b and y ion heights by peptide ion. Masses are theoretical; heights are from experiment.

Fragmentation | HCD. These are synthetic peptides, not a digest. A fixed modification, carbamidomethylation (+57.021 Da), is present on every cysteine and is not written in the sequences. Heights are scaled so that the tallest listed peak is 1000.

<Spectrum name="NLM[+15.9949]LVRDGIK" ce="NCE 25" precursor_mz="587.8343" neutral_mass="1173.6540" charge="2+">
<ms2>
<Peak mz="147.113" intensity="28" ion="y1"/>
<Peak mz="228.134" intensity="14" ion="b2"/>
<Peak mz="260.197" intensity="2" ion="y2"/>
<Peak mz="317.218" intensity="39" ion="y3"/>
<Peak mz="375.170" intensity="13" ion="b3"/>
<Peak mz="432.245" intensity="4" ion="y4"/>
<Peak mz="458.239" intensity="5" ion="b8++"/>
<Peak mz="474.271" intensity="19" ion="y8++"/>
<Peak mz="488.254" intensity="5" ion="b4"/>
<Peak mz="514.781" intensity="1" ion="b9++"/>
<Peak mz="530.813" intensity="16" ion="y9++"/>
<Peak mz="588.346" intensity="1000" ion="y5"/>
<Peak mz="687.415" intensity="12" ion="y6"/>
<Peak mz="743.423" intensity="2" ion="b6"/>
<Peak mz="800.499" intensity="19" ion="y7"/>
<Peak mz="858.450" intensity="33" ion="b7"/>
<Peak mz="915.472" intensity="11" ion="b8"/>
<Peak mz="947.534" intensity="24" ion="y8"/>
<Peak mz="1028.556" intensity="29" ion="b9"/>
</ms2>
</Spectrum>

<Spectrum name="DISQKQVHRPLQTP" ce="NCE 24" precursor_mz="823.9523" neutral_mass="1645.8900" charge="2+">
<ms2>
<Peak mz="217.118" intensity="20" ion="y2"/>
<Peak mz="229.118" intensity="45" ion="b2"/>
<Peak mz="444.209" intensity="22" ion="b4"/>
<Peak mz="555.314" intensity="200" ion="y5"/>
<Peak mz="572.304" intensity="31" ion="b5"/>
<Peak mz="602.352" intensity="76" ion="y10++"/>
<Peak mz="651.867" intensity="33" ion="b11++"/>
<Peak mz="666.381" intensity="32" ion="y11++"/>
<Peak mz="700.362" intensity="66" ion="b6"/>
<Peak mz="709.897" intensity="191" ion="y12++"/>
<Peak mz="711.415" intensity="162" ion="y6"/>
<Peak mz="715.897" intensity="288" ion="b12++"/>
<Peak mz="766.421" intensity="1000" ion="b13++"/>
<Peak mz="766.439" intensity="1000" ion="y13++"/>
<Peak mz="799.431" intensity="103" ion="b7"/>
<Peak mz="848.474" intensity="231" ion="y7"/>
<Peak mz="936.490" intensity="134" ion="b8"/>
<Peak mz="947.542" intensity="78" ion="y8"/>
<Peak mz="1075.601" intensity="116" ion="y9"/>
<Peak mz="1092.591" intensity="191" ion="b9"/>
<Peak mz="1203.696" intensity="31" ion="y10"/>
</ms2>
</Spectrum>

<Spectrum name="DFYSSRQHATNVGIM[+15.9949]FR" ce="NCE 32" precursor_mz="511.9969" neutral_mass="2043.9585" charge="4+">
<ms2>
<Peak mz="175.119" intensity="901" ion="y1"/>
<Peak mz="263.103" intensity="161" ion="b2"/>
<Peak mz="291.657" intensity="96" ion="y4++"/>
<Peak mz="322.187" intensity="292" ion="y2"/>
<Peak mz="469.223" intensity="846" ion="y3"/>
<Peak mz="477.247" intensity="84" ion="y8++"/>
<Peak mz="511.228" intensity="214" ion="b8++"/>
<Peak mz="546.747" intensity="178" ion="b9++"/>
<Peak mz="582.307" intensity="330" ion="y4"/>
<Peak mz="597.270" intensity="290" ion="b10++"/>
<Peak mz="639.328" intensity="625" ion="y5"/>
<Peak mz="654.292" intensity="1000" ion="b11++"/>
<Peak mz="703.826" intensity="112" ion="b12++"/>
<Peak mz="732.337" intensity="426" ion="b13++"/>
<Peak mz="852.440" intensity="99" ion="y7"/>
</ms2>
</Spectrum>

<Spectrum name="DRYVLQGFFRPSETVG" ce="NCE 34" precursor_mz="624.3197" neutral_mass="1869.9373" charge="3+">
<ms2>
<Peak mz="175.108" intensity="216" ion="y2"/>
<Peak mz="272.135" intensity="33" ion="b2"/>
<Peak mz="324.179" intensity="18" ion="b5++"/>
<Peak mz="416.719" intensity="15" ion="b7++"/>
<Peak mz="435.199" intensity="32" ion="b3"/>
<Peak mz="534.267" intensity="248" ion="b4"/>
<Peak mz="641.838" intensity="157" ion="b10++"/>
<Peak mz="647.351" intensity="221" ion="b5"/>
<Peak mz="733.881" intensity="59" ion="b12++"/>
<Peak mz="745.384" intensity="18" ion="y7"/>
<Peak mz="775.410" intensity="76" ion="b6"/>
<Peak mz="798.402" intensity="924" ion="b13++"/>
<Peak mz="832.431" intensity="116" ion="b7"/>
<Peak mz="848.926" intensity="1000" ion="b14++"/>
<Peak mz="892.452" intensity="69" ion="y8"/>
<Peak mz="979.500" intensity="20" ion="b8"/>
<Peak mz="1039.521" intensity="20" ion="y9"/>
<Peak mz="1096.542" intensity="56" ion="y10"/>
</ms2>
</Spectrum>